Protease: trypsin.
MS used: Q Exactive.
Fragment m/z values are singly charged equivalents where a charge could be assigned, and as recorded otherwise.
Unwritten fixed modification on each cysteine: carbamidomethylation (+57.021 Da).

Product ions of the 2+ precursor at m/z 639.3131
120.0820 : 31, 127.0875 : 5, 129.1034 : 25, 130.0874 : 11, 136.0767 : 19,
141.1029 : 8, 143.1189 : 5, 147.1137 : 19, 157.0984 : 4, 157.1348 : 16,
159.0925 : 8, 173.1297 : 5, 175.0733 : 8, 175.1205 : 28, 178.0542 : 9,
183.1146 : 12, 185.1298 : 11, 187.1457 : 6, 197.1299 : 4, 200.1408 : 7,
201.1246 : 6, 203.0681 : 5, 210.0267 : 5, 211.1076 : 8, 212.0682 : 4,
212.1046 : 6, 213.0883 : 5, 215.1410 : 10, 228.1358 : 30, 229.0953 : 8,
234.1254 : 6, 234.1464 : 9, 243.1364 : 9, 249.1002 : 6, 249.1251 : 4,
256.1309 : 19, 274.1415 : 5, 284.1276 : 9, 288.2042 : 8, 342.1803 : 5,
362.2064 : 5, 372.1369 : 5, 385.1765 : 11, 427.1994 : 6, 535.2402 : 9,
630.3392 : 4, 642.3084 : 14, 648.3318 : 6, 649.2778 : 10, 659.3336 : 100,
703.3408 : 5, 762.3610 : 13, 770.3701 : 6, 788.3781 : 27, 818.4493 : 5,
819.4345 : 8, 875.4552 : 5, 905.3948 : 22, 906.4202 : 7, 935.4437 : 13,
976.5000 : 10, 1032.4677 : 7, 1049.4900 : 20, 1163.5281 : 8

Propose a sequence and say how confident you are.
DSVTILNSGEDK
Confidence in the match: 99%

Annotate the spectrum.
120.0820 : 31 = ?, 127.0875 : 5 = ?, 129.1034 : 25 = y1-H2O, 130.0874 : 11 = y1-NH3, 136.0767 : 19 = ?,
141.1029 : 8 = ?, 143.1189 : 5 = ?, 147.1137 : 19 = y1, 157.0984 : 4 = ?, 157.1348 : 16 = ?,
159.0925 : 8 = ?, 173.1297 : 5 = ?, 175.0733 : 8 = a2, 175.1205 : 28 = ?, 178.0542 : 9 = ?,
183.1146 : 12 = ?, 185.1298 : 11 = ?, 187.1457 : 6 = ?, 197.1299 : 4 = ?, 200.1408 : 7 = ?,
201.1246 : 6 = ?, 203.0681 : 5 = b2, 210.0267 : 5 = ?, 211.1076 : 8 = ?, 212.0682 : 4 = ?,
212.1046 : 6 = ?, 213.0883 : 5 = ?, 215.1410 : 10 = ?, 228.1358 : 30 = ?, 229.0953 : 8 = ?,
234.1254 : 6 = ?, 234.1464 : 9 = ?, 243.1364 : 9 = ?, 249.1002 : 6 = ?, 249.1251 : 4 = ?,
256.1309 : 19 = ?, 274.1415 : 5 = a3, 284.1276 : 9 = b3-H2O, 288.2042 : 8 = ?, 342.1803 : 5 = ?,
362.2064 : 5 = ?, 372.1369 : 5 = ?, 385.1765 : 11 = b4-H2O, 427.1994 : 6 = ?, 535.2402 : 9 = y5,
630.3392 : 4 = ?, 642.3084 : 14 = ?, 648.3318 : 6 = ?, 649.2778 : 10 = y6, 659.3336 : 100 = ?,
703.3408 : 5 = ?, 762.3610 : 13 = y7, 770.3701 : 6 = ?, 788.3781 : 27 = ?, 818.4493 : 5 = ?,
819.4345 : 8 = ?, 875.4552 : 5 = y8, 905.3948 : 22 = ?, 906.4202 : 7 = ?, 935.4437 : 13 = ?,
976.5000 : 10 = y9, 1032.4677 : 7 = ?, 1049.4900 : 20 = ?, 1163.5281 : 8 = ?
Apparently also in the isolation window: INNFEPNCLR, charge 2, m/z 638.81; its peaks: 175.1205 (y1) | 228.1358 (b2) | 288.2042 (y2) | 342.1803 (b3) | 659.3336 (y5) | 788.3781 (y6) | 935.4437 (y7) | 1049.4900 (y8) | 1163.5281 (y9)